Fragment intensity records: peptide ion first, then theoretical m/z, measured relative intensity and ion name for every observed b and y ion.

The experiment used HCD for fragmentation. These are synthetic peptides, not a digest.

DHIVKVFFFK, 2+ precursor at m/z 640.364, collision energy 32
> 147.113	0.16 y1
> 253.093	1.00 b2
> 294.181	0.19 y2
> 366.177	0.45 b3
> 420.242	0.01 b7^2
> 441.250	0.09 y3
> 465.246	0.13 b4
> 493.777	0.02 b8^2
> 514.321	0.01 y8^2
> 567.311	0.01 b9^2
> 582.850	0.18 y9^2
> 588.318	0.13 y4
> 593.341	0.03 b5
> 687.386	0.09 y5
> 692.409	0.05 b6
> 815.481	0.15 y6
> 839.477	0.05 b7
> 914.550	0.37 y7
> 986.546	0.06 b8
> 1027.634	0.25 y8
> 1133.614	0.03 b9

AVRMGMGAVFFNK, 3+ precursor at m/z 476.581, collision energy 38
> 147.113	0.49 y1
> 171.113	0.11 b2
> 258.142	0.03 b5^2
> 261.156	1.00 y2
> 278.150	0.03 y4^2
> 327.214	0.23 b3
> 363.203	0.02 y6^2
> 408.224	0.70 y3
> 458.254	0.10 b4
> 515.276	0.46 b5
> 555.293	0.84 y4
> 629.315	0.04 y11^2
> 646.316	0.15 b6
> 654.361	0.23 y5
> 703.338	0.93 b7
> 774.375	0.79 b8
> 782.420	0.12 y7
> 873.443	0.07 b9

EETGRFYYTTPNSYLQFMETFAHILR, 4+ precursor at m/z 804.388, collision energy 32
> 175.119	0.55 y1
> 259.092	0.17 b2
> 288.203	0.40 y2
> 305.195	0.11 y5^2
> 401.287	0.36 y3
> 429.253	0.17 y7^2
> 493.775	0.08 y8^2
> 538.346	0.65 y4
> 559.295	0.19 y9^2
> 573.263	0.11 b5
> 574.256	0.12 b9^2
> 609.383	0.61 y5
> 632.829	0.39 y10^2
> 656.333	0.75 y16^3
> 696.858	0.23 y11^2
> 720.331	0.13 b6
> 753.400	0.35 y12^2
> 756.452	0.66 y6
> 834.932	0.19 y13^2
> 857.499	0.71 y7
> 878.448	0.38 y14^2
> 883.394	0.45 b7
> 935.469	0.19 y15^2
> 983.996	1.00 y16^2
> 986.542	0.85 y8
> 1034.520	0.20 y17^2
> 1046.458	0.39 b8
> 1117.582	0.73 y9
> 1147.505	0.28 b9
> 1248.553	0.72 b10
> 1264.651	0.69 y10
> 1392.709	0.43 y11
> 1505.793	0.17 y12

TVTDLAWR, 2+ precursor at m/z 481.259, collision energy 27
> 175.119	0.04 y1
> 201.123	0.35 b2
> 273.163	0.01 y4^2
> 302.171	0.03 b3
> 361.198	0.04 y2
> 381.201	0.02 y6^2
> 417.198	0.01 b4
> 432.235	0.12 y3
> 545.319	0.18 y4
> 660.346	0.15 y5
> 761.394	1.00 y6
> 860.462	0.02 y7

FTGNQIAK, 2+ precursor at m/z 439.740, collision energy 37
> 147.113	0.55 y1
> 218.150	0.78 y2
> 249.123	0.25 b2
> 331.234	0.53 y3
> 459.293	0.13 y4
> 548.246	0.06 b5
> 573.336	0.17 y5
> 630.357	1.00 y6
> 731.405	0.78 y7

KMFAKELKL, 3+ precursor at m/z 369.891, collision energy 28
> 132.102	0.95 y1
> 260.143	0.11 b2
> 260.197	1.00 y2
> 315.713	0.13 y5^2
> 351.231	0.10 y6^2
> 373.281	0.51 y3
> 407.211	0.17 b3
> 424.766	0.61 y7^2
> 478.248	0.48 b4
> 488.786	0.18 b8^2
> 490.286	0.80 y8^2
> 502.324	0.55 y4
> 606.343	0.10 b5
> 630.419	0.37 y5
> 701.456	0.69 y6

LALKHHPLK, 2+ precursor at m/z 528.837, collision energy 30
> 147.113	0.36 y1
> 185.128	0.44 b2
> 260.197	0.11 y2
> 298.213	0.09 b3
> 350.716	0.02 b6^2
> 357.250	1.00 y3
> 380.235	0.11 y6^2
> 399.243	0.16 b7^2
> 426.307	0.06 b4
> 436.777	0.64 y7^2
> 455.785	0.68 b8^2
> 472.295	0.57 y8^2
> 494.309	0.26 y4
> 563.366	0.09 b5
> 631.367	0.60 y5
> 700.425	0.68 b6
> 759.462	0.34 y6
> 797.478	0.09 b7
> 872.547	0.34 y7
> 910.562	0.18 b8
> 943.584	0.06 y8